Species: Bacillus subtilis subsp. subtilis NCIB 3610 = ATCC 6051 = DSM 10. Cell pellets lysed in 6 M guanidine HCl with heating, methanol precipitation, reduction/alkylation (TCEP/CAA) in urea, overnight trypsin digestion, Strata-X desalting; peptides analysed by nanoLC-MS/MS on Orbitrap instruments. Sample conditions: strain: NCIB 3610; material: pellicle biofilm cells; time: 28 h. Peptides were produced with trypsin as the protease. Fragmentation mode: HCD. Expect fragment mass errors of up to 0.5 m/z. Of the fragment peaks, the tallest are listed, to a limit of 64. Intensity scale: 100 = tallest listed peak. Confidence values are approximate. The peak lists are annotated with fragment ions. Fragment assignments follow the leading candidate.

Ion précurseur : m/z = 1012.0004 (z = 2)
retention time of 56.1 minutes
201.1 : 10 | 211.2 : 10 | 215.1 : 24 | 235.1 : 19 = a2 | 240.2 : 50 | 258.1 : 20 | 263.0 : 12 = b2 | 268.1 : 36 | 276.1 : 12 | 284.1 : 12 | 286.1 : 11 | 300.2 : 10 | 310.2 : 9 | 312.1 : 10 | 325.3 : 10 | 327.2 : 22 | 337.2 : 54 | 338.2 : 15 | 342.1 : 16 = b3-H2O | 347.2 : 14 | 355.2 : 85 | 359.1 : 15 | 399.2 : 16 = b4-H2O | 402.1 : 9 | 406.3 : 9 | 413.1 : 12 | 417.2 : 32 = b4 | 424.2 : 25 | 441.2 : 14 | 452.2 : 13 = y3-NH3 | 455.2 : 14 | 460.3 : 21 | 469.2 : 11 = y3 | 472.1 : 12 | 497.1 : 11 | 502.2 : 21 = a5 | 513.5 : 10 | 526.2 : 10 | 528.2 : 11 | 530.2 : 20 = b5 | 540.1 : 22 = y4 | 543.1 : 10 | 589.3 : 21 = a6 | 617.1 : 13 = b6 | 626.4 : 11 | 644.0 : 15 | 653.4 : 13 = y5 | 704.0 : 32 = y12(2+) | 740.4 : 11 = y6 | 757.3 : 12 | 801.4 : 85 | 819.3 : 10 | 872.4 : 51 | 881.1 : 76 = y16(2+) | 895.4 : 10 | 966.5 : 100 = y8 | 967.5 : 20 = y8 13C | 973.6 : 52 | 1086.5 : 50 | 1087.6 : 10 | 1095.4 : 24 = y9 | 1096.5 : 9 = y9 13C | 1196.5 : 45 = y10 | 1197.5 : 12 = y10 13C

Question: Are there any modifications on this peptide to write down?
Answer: No.

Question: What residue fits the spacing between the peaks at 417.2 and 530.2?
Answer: The step is 113.0; leucine or isoleucine (L/I) has residue mass 113.1 and matches it.

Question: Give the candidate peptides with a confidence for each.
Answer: DFPGISPLTEPESIAMYR
Match probability: 99%

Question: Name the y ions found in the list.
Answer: y3, y4, y5, y6, y8, y9, y10, y12 and y16.

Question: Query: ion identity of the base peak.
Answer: It is y8 at m/z 966.5: the last 8 residues (PESIAMYR), charge 1+.

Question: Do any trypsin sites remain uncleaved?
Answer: Missed cleavages: none.

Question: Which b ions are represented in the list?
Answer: b2, b4, b5 and b6.